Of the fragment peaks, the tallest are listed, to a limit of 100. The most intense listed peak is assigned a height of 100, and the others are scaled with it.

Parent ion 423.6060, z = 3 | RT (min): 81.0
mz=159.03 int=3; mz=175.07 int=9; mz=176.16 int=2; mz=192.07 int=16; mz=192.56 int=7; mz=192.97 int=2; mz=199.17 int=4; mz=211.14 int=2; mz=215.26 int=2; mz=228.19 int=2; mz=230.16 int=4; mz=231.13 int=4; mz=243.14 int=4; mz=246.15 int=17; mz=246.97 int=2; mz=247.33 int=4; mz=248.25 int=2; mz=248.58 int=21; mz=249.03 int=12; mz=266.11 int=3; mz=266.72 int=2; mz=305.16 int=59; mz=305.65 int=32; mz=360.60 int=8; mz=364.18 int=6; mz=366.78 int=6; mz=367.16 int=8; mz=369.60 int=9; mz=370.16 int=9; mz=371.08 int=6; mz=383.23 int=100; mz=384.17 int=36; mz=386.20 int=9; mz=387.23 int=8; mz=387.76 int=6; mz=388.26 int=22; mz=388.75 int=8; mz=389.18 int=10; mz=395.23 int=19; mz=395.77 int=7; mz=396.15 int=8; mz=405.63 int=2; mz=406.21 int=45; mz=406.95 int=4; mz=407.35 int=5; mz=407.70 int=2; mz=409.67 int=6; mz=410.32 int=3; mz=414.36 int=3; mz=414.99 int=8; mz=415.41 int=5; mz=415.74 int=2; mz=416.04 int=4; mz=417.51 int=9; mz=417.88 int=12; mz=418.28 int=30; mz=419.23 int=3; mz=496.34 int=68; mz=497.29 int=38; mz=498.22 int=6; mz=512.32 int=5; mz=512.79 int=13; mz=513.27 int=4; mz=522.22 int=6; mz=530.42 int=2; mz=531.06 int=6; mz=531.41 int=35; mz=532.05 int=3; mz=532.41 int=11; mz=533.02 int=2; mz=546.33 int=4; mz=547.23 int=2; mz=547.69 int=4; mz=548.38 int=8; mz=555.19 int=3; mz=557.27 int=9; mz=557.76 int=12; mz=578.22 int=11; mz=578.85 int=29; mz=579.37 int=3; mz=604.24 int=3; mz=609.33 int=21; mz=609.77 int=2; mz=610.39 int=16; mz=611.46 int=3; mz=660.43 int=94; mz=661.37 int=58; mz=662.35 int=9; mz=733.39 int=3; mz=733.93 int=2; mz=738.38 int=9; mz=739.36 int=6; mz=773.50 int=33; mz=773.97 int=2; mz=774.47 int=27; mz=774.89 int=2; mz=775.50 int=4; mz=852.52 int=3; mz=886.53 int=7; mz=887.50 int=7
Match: (tmtpro)-LLEILHAR 99%
Modifications: a TMTpro tag on the N-terminus
Molecular formula: C52[13C]7H102N14[15N]2O14
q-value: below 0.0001
Precursor neutral mass: 1267.796 Da
Order not shown by the fragments: none
Annotation:
y1	175.07
y2	246.15
y3	383.23
y3^2+	192.07
y4	496.34
y4^2+	248.58
y5	609.33
y5^2+	305.16
y6	738.38
y6^2+	370.16
b1	418.28
b2	531.41
b3	660.43
b4	773.50
b5	886.53
b6^2+	512.79
y3 M+1	384.17
b1 M+1	419.23

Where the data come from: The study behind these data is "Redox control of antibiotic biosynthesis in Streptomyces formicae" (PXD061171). Biological source: Streptomyces formicae. Recorded for this sample: material: whole-cell biomass; medium: SFM agar; time: 5 days growth. Proteins were subjected to digestion with trypsin. Recorded with CID fragmentation (instrument: Orbitrap Eclipse). Fragment masses are of low resolution, good to about 0.5 m/z.